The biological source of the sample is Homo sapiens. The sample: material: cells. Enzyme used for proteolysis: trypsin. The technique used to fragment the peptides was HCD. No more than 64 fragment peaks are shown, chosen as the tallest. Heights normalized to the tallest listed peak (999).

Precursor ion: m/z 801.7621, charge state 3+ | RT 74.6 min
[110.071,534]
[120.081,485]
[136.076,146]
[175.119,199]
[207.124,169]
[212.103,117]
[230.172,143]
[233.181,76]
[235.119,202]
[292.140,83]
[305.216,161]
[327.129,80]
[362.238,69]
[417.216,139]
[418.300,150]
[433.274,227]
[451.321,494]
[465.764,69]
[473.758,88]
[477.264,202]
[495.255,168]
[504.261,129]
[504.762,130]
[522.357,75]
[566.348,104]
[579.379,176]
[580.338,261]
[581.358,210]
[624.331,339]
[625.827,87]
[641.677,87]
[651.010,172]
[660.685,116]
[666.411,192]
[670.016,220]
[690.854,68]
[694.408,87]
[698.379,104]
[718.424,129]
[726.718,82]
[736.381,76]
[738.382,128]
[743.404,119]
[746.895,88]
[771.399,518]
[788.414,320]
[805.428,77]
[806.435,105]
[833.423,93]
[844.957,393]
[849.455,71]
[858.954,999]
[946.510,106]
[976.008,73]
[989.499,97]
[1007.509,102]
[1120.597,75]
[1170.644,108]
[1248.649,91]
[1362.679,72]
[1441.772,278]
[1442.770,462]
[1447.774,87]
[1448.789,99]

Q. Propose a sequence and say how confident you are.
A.
1. [TMTpro]-QFPENSLQMMVQSGAK[TMTpro] 99%

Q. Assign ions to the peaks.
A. [(120.081, "Imm-F"), (305.216, "intact tag"), (433.274, "b1"), (451.321, "y1"), (522.357, "y2"), (579.379, "y3"), (580.338, "b2"), (666.411, "y4"), (806.435, "b4"), (989.499, "b6-H2O"), (1007.509, "b6"), (1120.597, "b7"), (1248.649, "b8"), (1362.679, "b9-NH3")]

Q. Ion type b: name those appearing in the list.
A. b1, b2, b4, b6, b7 and b8.

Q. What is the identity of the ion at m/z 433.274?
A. The ion at m/z 433.274 is b1, corresponding to the first residue (Q), charge 1+.